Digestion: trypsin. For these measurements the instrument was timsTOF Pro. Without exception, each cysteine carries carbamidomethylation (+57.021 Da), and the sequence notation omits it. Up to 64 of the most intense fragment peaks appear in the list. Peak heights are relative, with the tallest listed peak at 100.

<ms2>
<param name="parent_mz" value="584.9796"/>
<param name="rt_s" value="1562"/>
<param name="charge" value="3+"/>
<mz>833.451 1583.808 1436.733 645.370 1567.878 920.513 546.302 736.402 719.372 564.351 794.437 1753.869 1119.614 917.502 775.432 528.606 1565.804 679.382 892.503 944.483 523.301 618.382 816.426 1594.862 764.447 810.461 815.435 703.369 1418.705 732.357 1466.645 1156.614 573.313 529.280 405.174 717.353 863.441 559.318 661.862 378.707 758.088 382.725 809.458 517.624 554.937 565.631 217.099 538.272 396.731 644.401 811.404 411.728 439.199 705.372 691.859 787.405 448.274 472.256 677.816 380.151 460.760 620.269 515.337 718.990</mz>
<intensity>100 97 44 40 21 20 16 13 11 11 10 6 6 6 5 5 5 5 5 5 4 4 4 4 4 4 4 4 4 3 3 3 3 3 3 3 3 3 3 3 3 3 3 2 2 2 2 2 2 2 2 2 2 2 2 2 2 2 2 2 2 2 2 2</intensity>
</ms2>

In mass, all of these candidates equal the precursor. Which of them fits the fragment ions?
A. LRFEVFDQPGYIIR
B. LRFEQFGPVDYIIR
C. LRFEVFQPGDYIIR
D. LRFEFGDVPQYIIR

LRFEVFQPGDYIIR (C). In terms of matched b and y ions, the counts are 4 for A, 3 for B, 9 for C and 2 for D.

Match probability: 0.90
Identified fragments: 564.351 is y4; 679.382 is y5; 736.402 is y6; 833.451 is y7; 546.302 is b4; 645.370 is b5; 396.731 is b6(2+); 920.513 is b7; 460.760 is b7(2+); 719.372 is y6-NH3; 815.435 is y7-H2O; 816.426 is y7-NH3; 944.483 is y8-NH3; 472.256 is y8-H2O(2+); 529.280 is b4-NH3; 892.503 is a7